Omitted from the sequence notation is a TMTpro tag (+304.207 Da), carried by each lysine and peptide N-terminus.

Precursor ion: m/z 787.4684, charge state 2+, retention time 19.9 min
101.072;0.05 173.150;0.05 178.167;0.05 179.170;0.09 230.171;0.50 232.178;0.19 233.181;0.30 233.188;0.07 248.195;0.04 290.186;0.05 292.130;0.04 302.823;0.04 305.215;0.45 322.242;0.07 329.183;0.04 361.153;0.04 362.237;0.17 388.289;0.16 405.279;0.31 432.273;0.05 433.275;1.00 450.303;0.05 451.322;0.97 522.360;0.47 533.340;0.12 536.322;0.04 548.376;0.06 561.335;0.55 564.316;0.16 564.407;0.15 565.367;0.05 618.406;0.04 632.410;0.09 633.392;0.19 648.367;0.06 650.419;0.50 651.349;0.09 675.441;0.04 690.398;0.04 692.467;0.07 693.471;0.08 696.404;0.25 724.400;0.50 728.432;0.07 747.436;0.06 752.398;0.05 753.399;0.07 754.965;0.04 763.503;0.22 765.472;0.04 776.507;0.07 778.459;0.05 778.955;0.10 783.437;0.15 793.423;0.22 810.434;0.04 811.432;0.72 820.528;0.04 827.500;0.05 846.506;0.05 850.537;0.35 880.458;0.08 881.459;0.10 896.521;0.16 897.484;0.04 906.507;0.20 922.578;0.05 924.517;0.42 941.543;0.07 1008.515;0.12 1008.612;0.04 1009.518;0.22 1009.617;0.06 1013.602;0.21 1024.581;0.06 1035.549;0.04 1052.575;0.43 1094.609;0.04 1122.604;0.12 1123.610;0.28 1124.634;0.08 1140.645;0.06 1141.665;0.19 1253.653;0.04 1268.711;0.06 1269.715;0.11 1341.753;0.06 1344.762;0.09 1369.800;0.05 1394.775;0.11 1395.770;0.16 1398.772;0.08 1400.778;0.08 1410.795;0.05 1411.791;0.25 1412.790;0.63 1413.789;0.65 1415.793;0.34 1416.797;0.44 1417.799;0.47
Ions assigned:
451.322 → y1 +K
522.360 → y2 +A
650.419 → y3 +Q
763.503 → y4 +I
850.537 → y5 +S
1013.602 → y6 +Y
1141.665 → y7 +Q
433.275 → b1 +Q
561.335 → b2 +Q
724.400 → b3 +Y
811.432 → b4 +S
924.517 → b5 +I
1052.575 → b6 +Q
1123.610 → b7 +A
632.410 → y3-H2O
633.392 → y3-NH3
1124.634 → y7-NH3
793.423 → b4-H2O
906.507 → b5-H2O
1035.549 → b6-NH3
405.279 → a1
533.340 → a2
696.404 → a3
783.437 → a4
896.521 → a5
1024.581 → a6
778.459 → prec-H2O++
778.955 → prec-NH3++
292.130 → int QY
329.183 → int SIQ
101.072 → immonium Q
305.215 → tag ion
Sequence: QQYSIQAK
Confidence in the match: 0.99
PTMs: only the fixed ones | Chemical formula: C58[13C]14H118N14[15N]4O20 | Mass error: +6.5 ppm | Bond coverage: 7 of 7 | Protein: Pleckstrin homology domain-containing family G member 3 (Plekhg3, Q4VAC9) | Order taken from the database: none
Likely interfering peptide: GAMSTQQIK, charge 2, m/z 786.46; its peaks: b3 564.316, y2 564.407, b4 651.349, y3 692.467, b5 752.398, y4 820.528, b6 880.458, b7 1008.515, y6 1008.612

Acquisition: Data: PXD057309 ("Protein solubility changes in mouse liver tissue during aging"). The sample was prepared from Mus musculus. Sample details: run type: fraction series; material: liver; fraction: 48. The protein sample was treated with trypsin for digestion. Fragmentation by HCD; spectra measured on Orbitrap Exploris 480.